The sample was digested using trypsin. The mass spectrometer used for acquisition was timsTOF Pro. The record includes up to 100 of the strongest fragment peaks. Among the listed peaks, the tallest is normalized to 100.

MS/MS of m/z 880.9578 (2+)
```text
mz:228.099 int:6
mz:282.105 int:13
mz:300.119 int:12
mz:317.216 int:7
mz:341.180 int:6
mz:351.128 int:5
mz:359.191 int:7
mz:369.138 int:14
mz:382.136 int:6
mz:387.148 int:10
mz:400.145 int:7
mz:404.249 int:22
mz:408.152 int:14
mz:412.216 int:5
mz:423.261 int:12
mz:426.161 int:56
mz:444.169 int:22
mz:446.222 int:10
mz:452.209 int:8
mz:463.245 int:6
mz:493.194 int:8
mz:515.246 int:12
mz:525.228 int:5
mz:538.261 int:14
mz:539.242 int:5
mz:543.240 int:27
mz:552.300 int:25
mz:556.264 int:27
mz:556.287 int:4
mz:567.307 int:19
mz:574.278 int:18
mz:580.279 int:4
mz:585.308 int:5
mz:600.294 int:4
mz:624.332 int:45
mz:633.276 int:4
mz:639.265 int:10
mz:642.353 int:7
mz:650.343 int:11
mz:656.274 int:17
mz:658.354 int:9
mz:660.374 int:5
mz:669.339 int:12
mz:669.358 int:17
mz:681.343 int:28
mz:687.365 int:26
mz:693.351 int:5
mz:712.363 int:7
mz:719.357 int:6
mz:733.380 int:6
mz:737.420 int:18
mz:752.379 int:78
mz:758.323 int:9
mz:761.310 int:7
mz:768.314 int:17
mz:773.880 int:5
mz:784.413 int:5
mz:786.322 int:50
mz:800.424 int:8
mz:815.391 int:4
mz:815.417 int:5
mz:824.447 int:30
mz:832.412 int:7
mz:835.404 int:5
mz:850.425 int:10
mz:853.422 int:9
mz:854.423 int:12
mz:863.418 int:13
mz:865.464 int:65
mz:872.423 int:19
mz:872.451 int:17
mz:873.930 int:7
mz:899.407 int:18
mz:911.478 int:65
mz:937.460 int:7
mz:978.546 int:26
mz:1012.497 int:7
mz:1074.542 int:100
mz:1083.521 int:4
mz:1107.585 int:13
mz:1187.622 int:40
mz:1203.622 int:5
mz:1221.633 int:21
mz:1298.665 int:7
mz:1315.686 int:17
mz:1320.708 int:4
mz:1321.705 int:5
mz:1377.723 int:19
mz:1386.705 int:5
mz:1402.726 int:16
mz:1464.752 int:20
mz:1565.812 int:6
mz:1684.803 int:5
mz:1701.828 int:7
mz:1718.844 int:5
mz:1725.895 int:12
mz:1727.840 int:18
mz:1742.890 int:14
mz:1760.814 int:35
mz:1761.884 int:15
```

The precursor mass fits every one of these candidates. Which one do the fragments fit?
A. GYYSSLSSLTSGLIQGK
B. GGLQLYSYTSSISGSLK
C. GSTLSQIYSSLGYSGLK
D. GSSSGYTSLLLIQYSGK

C, which is GSTLSQIYSSLGYSGLK.

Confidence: 99%
Annotated peaks: 317.216 is y3 | 404.249 is y4 | 567.307 is y5 | 624.332 is y6 | 737.420 is y7 | 824.447 is y8 | 911.478 is y9 | 1074.542 is y10 | 1187.622 is y11 | 1315.686 is y12 | 658.354 is y12++ | 1402.726 is y13 | 359.191 is b4 | 446.222 is b5 | 574.278 is b6 | 687.365 is b7 | 850.425 is b8 | 937.460 is b9 | 585.308 is y11-H2O++ | 1298.665 is y12-NH3 | 693.351 is y13-NH3++ | 800.424 is y15-NH3++ | 228.099 is b3-H2O | 341.180 is b4-H2O | 556.264 is b6-H2O | 669.358 is b7-H2O | 832.412 is b8-H2O | 872.451 is precursor-NH3++